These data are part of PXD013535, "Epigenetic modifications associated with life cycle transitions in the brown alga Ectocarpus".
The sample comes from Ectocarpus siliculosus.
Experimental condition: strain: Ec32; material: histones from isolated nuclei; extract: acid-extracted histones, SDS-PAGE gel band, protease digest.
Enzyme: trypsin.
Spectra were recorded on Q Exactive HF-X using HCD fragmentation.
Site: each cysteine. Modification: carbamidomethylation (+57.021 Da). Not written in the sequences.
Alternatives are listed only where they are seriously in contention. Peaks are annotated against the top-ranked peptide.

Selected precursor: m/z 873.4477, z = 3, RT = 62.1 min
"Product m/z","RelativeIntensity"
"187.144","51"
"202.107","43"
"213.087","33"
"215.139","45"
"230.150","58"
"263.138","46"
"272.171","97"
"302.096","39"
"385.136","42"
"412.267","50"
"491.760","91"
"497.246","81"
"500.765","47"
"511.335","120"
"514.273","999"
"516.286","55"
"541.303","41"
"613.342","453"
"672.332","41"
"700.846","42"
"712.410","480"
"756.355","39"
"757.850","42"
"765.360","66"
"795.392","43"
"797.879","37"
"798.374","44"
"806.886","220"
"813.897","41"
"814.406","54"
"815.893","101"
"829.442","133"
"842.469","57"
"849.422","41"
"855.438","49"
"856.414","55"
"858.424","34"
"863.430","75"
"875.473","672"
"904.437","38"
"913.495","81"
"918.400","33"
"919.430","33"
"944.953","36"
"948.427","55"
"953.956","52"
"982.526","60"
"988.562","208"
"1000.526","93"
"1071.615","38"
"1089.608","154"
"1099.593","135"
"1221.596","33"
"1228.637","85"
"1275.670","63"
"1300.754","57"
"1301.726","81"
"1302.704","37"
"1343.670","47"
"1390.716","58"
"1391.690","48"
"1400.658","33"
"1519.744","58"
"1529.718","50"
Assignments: 514.273 (y4), 613.342 (y5 +V), 712.410 (y6 +V), 875.473 (y7 +Y), 988.562 (y8 +L), 1089.608 (y9 +T), 1275.670 (y11 +GE), 1390.716 (y12 +D), 1519.744 (y13 +E), 412.267 (b4), 511.335 (b5 +V), 842.469 (b8 +PSM(+15.99)), 913.495 (b9 +A), 1000.526 (b10 +S), 500.765 (b10^2+), 1099.593 (b11 +V), 1228.637 (b12 +E), 1343.670 (b13 +D), 672.332 (b13^2+), 700.846 (b14^2+ +G), 1529.718 (b15 +E), 765.360 (b15^2+), 815.893 (b16^2+ +T), 953.956 (b18^2+ +LY), 497.246 (y4-17), 982.526 (b10-18), 491.760 (b10-18^2+), 541.303 (b11-18^2+), 756.355 (b15-18^2+), 806.886 (b16-18^2+), 863.430 (b17-18^2+), 944.953 (b18-18^2+), 187.144 (TL-28 internal), 215.139 (TL internal), 263.138 (YV internal), 302.096 (EDG internal)
Possible peptides:
* VGVRVPSM(+15.99)ASVEDGETLYVVPQNR (prob. 0.99)
Calculated monoisotopic mass: 2617.3170 Da; Bond coverage: 15 of 23; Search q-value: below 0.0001; From protein: Fe2OG dioxygenase domain-containing protein (Esi_0148_0058, D8LFE8); Position in protein: 156-179; Protein's organism: Ectocarpus siliculosus; Neutral mass: 2617.321 Da